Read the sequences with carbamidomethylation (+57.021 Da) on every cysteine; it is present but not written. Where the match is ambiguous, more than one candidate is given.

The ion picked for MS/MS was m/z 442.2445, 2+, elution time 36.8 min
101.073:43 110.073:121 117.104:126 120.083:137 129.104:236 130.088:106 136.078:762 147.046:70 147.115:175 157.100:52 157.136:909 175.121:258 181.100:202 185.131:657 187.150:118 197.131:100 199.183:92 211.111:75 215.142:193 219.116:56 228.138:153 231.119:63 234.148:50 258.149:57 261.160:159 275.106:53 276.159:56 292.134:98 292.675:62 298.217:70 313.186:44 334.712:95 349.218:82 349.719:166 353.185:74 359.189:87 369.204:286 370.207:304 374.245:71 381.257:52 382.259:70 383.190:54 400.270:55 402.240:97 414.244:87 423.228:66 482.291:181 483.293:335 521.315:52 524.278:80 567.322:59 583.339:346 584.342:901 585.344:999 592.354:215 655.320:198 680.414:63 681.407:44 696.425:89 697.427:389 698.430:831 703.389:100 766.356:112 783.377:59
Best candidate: YQAFLNK (confidence 99%)
Modifications: none | Formula: C42H62N10O11 | Explained intensity: 18% | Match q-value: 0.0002 | Species: Brochothrix thermosphacta | Measured neutral mass: 882.474 Da | Order taken from the database: Y1-Q2
Assigned peaks: 101.073 -> immonium Q, 120.083 -> immonium F, 129.104 -> y1-H2O, 130.088 -> y1-NH3, 136.078 -> immonium Y, 147.115 -> y1, 261.160 -> y2, 275.106 -> b2-NH3, 292.134 -> b2, 374.245 -> y3, 521.315 -> y4, 592.354 -> y5, 703.389 -> y6-NH3
Probably mixed in: ALITIGHR [z=2] - 175.121 -> y1, 185.131 -> b2, 298.217 -> b3, 369.204 -> y3, 482.291 -> y4, 583.339 -> y5, 696.425 -> y6

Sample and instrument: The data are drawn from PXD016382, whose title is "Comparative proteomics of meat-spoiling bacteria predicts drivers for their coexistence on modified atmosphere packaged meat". The sample: material: bacterial cells; medium: meat simulation medium; time: exponential growth phase. The protein sample was treated with trypsin for digestion. Measured on Q Exactive HF-X (HCD).